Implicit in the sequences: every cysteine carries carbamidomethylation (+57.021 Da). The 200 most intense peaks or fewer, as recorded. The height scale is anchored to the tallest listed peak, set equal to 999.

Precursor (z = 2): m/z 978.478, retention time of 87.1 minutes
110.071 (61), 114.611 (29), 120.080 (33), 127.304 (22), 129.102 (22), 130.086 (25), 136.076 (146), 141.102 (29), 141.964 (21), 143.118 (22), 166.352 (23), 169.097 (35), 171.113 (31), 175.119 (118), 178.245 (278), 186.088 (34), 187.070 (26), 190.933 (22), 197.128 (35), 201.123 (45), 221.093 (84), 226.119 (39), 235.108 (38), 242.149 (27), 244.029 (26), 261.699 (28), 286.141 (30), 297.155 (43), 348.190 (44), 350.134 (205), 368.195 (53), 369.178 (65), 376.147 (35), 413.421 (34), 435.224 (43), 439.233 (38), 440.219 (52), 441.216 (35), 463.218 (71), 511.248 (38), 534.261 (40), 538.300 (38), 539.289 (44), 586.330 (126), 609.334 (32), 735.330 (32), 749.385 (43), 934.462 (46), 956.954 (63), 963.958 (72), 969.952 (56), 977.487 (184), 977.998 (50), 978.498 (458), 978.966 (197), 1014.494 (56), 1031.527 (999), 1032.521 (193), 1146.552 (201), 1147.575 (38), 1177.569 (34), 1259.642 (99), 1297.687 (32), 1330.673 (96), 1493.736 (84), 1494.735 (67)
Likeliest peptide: YGEIYALDPANYPASGVR, probability 0.99
Calculated monoisotopic mass: 1954.9425 Da; Explained intensity: 51%; Bonds covered: 9 of 17; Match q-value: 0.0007; Observed mass: 1954.941 Da
Fragment annotation: 1031.527 y10, 350.134 b3, 1146.552 y11, 1032.521 y10 iso1, 136.076 imm(Y), 586.330 y6, 175.119 y1, 1259.642 y12, 1330.673 y13, 221.093 b2, 1493.736 y14, 463.218 b4, 1494.735 y14 iso1, 1014.494 y10-NH3, 348.190 int IYA, 435.224 a4, 235.108 int YA, 169.097 int PA, 186.088 int AN, 141.102 int PA-CO, 187.070 int GE

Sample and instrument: The sample comes from Moorella thermoacetica ATCC 39073. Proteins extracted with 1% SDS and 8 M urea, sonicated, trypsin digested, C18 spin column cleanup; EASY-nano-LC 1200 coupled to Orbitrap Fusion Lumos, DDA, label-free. Sample conditions: strain: ATCC 39073. Proteins were proteolysed with trypsin. The spectra come from Orbitrap Fusion Lumos, and fragmentation was by HCD.